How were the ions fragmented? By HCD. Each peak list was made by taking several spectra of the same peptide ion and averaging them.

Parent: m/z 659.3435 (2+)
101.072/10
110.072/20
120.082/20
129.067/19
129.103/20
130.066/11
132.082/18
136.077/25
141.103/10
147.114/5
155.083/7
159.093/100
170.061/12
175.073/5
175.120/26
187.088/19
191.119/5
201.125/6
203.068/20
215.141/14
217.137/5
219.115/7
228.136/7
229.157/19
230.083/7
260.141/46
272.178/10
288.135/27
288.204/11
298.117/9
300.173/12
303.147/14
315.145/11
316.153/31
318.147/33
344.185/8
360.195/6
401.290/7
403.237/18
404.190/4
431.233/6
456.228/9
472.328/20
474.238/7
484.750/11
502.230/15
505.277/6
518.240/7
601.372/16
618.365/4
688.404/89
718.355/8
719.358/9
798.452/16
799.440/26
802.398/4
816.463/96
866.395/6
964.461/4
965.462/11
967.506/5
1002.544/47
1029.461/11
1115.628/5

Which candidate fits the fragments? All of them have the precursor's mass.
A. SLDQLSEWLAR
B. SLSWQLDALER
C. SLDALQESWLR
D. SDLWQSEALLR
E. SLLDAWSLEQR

The peptide is SDLWQSEALLR (D).

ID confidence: 99%
Peak identities:
mz,ion
101.07,imm(Q)
159.09,imm(W)
175.07,a_2
175.12,y_1
203.07,b_2
272.18,internal LW-CO
288.20,y_2
300.17,internal LW
315.15,internal WQ
316.15,b_3
401.29,y_3
472.33,y_4
474.24,a_4
502.23,b_4
601.37,y_5
688.40,y_6
798.45,y_7-H2O
799.44,y_7-NH3
816.46,y_7
1002.54,y_8
1115.63,y_9